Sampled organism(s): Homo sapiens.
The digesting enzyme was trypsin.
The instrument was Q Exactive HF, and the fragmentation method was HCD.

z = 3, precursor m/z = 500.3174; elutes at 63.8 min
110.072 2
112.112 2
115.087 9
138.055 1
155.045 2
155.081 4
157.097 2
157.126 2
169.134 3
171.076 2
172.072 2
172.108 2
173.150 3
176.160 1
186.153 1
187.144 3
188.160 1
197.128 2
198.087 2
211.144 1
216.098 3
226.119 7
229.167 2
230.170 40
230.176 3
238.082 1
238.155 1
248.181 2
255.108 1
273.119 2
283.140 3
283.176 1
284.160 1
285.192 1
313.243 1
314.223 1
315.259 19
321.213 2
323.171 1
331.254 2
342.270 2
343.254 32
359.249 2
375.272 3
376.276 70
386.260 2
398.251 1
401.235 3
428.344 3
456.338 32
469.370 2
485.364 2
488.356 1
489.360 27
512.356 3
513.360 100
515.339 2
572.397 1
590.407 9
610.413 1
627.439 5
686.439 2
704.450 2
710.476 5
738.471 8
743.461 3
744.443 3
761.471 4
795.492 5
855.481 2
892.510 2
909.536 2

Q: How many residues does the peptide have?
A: 10 residues.

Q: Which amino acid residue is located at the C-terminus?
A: It is lysine (K).

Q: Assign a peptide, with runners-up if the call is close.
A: [TMT6plex]-ILGPQGNTIK[TMT6plex]
Assignment confidence: very strong, 99%

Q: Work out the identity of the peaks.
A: 155.081 [internal GP] | 172.072 [internal GN] | 198.087 [internal NT-H2O] | 216.098 [internal NT] | 226.119 [internal PQ] | 230.170 [cleaved tag] | 255.108 [internal GNT-H2O] | 273.119 [internal GNT] | 283.140 [internal GPQ] | 315.259 [a1] | 343.254 [b1] | 359.249 [y1-NH3] | 376.276 [y1] | 428.344 [a2] | 456.338 [b2] | 485.364 [a3] | 489.360 [y2] | 513.360 [b3] | 572.397 [y3-H2O] | 590.407 [y3] | 610.413 [b4] | 686.439 [y4-H2O] | 704.450 [y4] | 710.476 [a5] | 738.471 [b5] | 743.461 [y5-H2O] | 744.443 [y5-NH3] | 761.471 [y5] | 795.492 [b6] | 892.510 [b7-NH3] | 909.536 [b7]

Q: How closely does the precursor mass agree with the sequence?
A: Calc. m/z 500.3168, error +1.3 ppm.

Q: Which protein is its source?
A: KH domain-containing, RNA-binding, signal transduction-associated protein 1 (KHDRBS1, Q07666), residues 176 to 185.

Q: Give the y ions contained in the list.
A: y1, y2, y3, y4 and y5.

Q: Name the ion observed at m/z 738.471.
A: Peak at m/z 738.471, assigned b5: the first 5 residues (ILGPQ), charge 1+.